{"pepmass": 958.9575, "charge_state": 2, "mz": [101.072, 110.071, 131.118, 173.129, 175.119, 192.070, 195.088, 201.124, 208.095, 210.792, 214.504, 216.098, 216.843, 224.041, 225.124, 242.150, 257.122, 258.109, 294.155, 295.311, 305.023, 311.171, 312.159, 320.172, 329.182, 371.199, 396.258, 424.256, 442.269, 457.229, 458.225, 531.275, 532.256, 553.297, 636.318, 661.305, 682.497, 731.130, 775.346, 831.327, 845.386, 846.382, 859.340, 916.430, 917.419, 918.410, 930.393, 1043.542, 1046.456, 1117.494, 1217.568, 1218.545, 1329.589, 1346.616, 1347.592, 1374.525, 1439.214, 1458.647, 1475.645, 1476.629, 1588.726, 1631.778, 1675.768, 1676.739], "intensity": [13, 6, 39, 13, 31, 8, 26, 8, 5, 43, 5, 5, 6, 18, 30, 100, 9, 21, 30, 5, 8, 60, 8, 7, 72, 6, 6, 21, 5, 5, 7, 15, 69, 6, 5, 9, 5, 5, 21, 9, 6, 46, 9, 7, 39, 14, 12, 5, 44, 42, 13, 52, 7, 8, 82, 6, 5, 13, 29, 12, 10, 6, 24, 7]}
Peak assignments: y1+ +R = 175.12, y4+ +PMQ(+0.98) = 532.26, y5+ +E = 661.31, y6+ +N = 775.35, y7+ +A = 846.38, y8+ +A = 917.42, y9+ +E = 1046.46, y10+ +A = 1117.49, y11+ +T = 1218.55, y12+ +E = 1347.59, y13+ +Q = 1475.65, y14+ +L = 1588.73, y15+ +S = 1675.77, b2+ +LQ = 242.15, b3+ +S = 329.18, b4+ +L = 442.27, y12-H2O+ = 1329.59, b2-NH3+ = 225.12, b3-H2O+ = 311.17, b3-NH3+ = 312.16, b4-H2O+ = 424.26, b5-NH3+ = 553.30, internal SL-CO = 173.13, internal SL = 201.12, internal QS = 216.10, internal QE = 258.11, internal SLQE = 458.23, immonium Q = 101.07
Proposed sequence: LQSLQETAEAANEPMQ(+0.98)R
ID confidence: good
Elemental formula: C78H129N23O31S
Theoretical neutral mass: 1915.8946 Da
Precursor error: +3.1 ppm
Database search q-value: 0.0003
Measured neutral mass: 1915.900 Da

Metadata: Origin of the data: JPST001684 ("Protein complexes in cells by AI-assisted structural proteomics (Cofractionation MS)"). Origin (species): Bacillus subtilis subsp. subtilis str. 168. The sample: strain: 168. The proteins underwent trypsin digestion. The data come from Q Exactive.